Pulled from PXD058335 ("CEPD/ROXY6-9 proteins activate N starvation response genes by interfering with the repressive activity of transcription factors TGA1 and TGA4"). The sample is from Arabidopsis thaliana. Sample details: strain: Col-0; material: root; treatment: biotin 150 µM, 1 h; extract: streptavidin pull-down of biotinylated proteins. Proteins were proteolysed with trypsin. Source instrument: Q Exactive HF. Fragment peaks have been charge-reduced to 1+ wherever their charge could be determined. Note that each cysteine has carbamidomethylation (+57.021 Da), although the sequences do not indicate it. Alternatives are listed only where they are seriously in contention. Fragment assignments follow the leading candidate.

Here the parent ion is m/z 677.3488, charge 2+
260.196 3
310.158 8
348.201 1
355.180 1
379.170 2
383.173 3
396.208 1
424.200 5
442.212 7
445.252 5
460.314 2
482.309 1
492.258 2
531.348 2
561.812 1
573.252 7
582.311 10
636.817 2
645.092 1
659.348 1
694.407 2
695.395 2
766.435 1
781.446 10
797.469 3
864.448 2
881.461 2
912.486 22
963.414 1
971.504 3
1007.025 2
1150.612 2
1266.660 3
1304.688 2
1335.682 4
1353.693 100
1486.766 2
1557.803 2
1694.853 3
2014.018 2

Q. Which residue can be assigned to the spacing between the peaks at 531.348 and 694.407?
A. The difference is 163.059, which corresponds to tyrosine (Y), residue mass 163.063.

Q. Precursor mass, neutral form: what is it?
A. 1352.683 Da, calculated as (m/z − 1.00728) × 2.

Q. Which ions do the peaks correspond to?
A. 260.196: y2 +LK, 460.314: y4 +SI, 531.348: y5 +A, 694.407: y6 +Y, 781.446: y7 +S, 912.486: y8 +M, 1266.660: y9 +K[Biotin], 442.212: b2 +SK[Biotin], 573.252: b3 +M, 424.200: b2-H2O, 963.414: b7-H2O, 1353.693: parent

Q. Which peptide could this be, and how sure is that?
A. SK[Biotin]MSYASILK (90%)

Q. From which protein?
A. Uncharacterized protein (AN1_LOCUS24596, A0A5S9YAR6), residues 239 to 248; the same sequence is also encoded elsewhere (other genes: 3).